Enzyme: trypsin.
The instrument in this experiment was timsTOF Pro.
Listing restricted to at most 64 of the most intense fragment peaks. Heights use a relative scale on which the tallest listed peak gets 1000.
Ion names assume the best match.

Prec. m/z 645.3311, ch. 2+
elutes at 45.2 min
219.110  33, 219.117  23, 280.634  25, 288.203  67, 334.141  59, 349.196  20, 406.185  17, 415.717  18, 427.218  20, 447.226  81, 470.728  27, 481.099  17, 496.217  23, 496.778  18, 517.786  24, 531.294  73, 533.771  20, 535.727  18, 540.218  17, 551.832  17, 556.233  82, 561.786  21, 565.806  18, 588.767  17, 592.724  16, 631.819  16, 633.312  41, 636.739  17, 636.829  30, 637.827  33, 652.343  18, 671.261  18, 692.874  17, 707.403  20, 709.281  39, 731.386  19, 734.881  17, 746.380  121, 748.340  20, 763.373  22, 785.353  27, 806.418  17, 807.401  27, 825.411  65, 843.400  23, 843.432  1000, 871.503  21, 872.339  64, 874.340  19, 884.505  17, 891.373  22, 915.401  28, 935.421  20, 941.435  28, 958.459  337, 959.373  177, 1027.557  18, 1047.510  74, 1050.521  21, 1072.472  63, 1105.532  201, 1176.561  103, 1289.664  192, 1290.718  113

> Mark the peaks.
843.43	y7
958.46	y8
1105.53	y9
746.38	y6
1176.56	y10
556.23	int. PTNQD
447.23	b4
531.29	y4
288.20	y2
825.41	y7-H2O
334.14	int. AFD
941.44	y8-NH3
470.73	y8-H2O++

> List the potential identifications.
IAFDPTNQDIR [99%]

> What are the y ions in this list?
y2, y4, y6, y7, y8, y9 and y10.